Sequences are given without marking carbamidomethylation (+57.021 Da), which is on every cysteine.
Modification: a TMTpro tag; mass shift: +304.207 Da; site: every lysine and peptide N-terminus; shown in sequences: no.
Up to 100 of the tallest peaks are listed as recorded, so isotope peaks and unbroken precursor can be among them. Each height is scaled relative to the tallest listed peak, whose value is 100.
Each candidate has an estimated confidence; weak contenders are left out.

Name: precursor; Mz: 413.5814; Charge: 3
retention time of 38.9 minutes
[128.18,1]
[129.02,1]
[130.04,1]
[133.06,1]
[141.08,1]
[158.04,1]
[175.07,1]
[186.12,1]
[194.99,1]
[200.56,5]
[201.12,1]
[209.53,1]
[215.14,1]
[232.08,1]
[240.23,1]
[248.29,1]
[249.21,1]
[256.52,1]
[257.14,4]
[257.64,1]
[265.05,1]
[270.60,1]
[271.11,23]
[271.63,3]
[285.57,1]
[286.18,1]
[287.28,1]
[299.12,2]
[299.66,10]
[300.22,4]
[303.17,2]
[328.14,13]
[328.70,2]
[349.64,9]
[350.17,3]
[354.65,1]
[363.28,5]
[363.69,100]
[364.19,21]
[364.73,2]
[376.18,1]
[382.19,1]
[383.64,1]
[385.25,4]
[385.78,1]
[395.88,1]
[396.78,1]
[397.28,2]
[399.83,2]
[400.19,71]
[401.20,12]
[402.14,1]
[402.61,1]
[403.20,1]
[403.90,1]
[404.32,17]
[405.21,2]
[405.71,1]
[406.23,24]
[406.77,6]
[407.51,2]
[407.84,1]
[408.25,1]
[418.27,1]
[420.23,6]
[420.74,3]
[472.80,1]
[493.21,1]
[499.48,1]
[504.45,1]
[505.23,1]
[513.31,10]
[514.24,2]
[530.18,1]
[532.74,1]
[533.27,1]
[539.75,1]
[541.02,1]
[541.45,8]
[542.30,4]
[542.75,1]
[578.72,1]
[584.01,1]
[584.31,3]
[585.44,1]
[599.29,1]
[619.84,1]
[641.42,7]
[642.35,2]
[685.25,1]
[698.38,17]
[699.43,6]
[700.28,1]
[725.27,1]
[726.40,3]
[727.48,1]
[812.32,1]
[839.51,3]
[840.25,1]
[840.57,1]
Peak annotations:
200.56: y4^2
257.14: y5^2
271.11: b2^2
299.66: b3^2
303.17: y3
328.14: b4^2
349.64: y8^2
363.69: b5^2
400.19: y4
401.20: y4 13C
404.32: b1
405.21: b1 13C
420.23: b6^2
513.31: y5 or a2
541.45: b2
584.31: y6
585.44: y6 13C
641.42: y7
642.35: y7 13C
698.38: y8
699.43: y8 13C
726.40: b5
727.48: b5 13C
839.51: b6
Best hit: VHGGAIPAGR
Chance of being right: 99%
Elemental formula: C48[13C]7H92N16[15N]2O14; Calculated mass: 1237.7216 Da; Precursor mass error: +0.6 ppm; Explained intensity: 73%; Bonds covered: 7 of 9; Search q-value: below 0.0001

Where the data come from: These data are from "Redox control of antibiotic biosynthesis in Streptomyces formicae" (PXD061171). Species sampled: Streptomyces formicae. Protease used: trypsin. Spectra were recorded on Orbitrap Eclipse using CID fragmentation. Fragments were measured at unit resolution, so match them within 0.5 m/z.